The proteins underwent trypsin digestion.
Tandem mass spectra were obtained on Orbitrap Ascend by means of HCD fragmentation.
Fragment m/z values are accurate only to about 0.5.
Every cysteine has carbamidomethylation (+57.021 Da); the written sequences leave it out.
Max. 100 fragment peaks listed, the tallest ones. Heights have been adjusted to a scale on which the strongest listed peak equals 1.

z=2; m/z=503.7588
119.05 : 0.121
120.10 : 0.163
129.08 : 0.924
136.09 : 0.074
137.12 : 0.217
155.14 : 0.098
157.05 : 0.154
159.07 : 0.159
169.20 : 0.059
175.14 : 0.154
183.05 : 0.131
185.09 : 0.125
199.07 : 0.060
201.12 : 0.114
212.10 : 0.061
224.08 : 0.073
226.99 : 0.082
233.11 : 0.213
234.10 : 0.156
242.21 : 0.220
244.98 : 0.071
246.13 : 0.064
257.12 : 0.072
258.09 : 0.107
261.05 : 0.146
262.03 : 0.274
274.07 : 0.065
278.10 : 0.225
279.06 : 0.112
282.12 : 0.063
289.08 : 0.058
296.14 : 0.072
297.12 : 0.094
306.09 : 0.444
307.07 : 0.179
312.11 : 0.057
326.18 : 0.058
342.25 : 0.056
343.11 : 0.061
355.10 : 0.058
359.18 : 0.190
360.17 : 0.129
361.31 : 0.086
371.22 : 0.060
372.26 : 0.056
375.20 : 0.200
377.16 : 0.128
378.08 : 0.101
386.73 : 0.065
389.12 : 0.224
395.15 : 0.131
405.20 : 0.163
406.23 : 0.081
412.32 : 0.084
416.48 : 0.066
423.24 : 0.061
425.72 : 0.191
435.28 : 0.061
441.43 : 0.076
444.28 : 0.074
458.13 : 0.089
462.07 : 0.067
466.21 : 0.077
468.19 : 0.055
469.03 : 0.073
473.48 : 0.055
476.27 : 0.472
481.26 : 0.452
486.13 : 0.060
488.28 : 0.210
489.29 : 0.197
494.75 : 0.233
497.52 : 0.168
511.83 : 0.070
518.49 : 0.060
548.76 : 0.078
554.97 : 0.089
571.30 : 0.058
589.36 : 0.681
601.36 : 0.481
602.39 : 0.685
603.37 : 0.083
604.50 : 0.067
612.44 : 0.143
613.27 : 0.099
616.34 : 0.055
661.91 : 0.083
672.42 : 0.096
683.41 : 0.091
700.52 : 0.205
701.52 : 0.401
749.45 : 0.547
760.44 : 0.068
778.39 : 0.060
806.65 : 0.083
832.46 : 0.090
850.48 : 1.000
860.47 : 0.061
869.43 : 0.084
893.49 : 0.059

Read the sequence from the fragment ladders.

The precursor's neutral mass is 1005.503 Da, given m/z 503.7588 and charge 2+.

y ladder, starting at 19.018 for water plus a proton, read from the C-terminus:
y ion 155.14: +136.12 = a gap (residues unknown)
y ion 242.21: +87.07 = S
y ion 389.12: +146.91 = F
y ion 476.27: +87.15 = S
y ion 589.36: +113.09 = L/I
y ion 749.45: +160.09 = C(+57.02)
y ion 850.48: +101.03 = T
Interval from the last y ion to the full peptide (MH+): 156.03 = a gap that fits R, or G + V (order open)

b-ion ladder, read starting at the N-terminus, from a single proton (1.007):
b ion 157.05: +156.04 = a gap that fits R, or G + V (order open)
b ion 258.09: +101.04 = T

Result: [156.04]TCLSFS[136.12], incomplete where a mass is shown. Mass does not tell L from I, so L stands for either.

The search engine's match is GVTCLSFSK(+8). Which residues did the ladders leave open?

156.04 Da is GV, whose residues add up to 156.090.
136.12 Da is K(+8), whose residues add up to 136.109.
Its calculated mass is 1005.504 Da, and the precursor gives 1005.503.

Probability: 99%
Assigned peaks:
| m/z | ion |
|---|---|
| 155.14 | y1 +K(+8) |
| 242.21 | y2 +S |
| 389.12 | y3 +F |
| 476.27 | y4 +S |
| 589.36 | y5 +L |
| 749.45 | y6 +C |
| 375.20 | y6^2+ |
| 850.48 | y7 +T |
| 425.72 | y7^2+ |
| 157.05 | b2 +GV |
| 258.09 | b3 +T |
| 137.12 | y1-18 |
| 224.08 | y2-18 |
| 371.22 | y3-18 |
| 571.30 | y5-18 |
| 832.46 | y7-18 |
| 129.08 | a2 |
| 494.75 | precursor-18^2+ |
| 120.10 | Imm-F |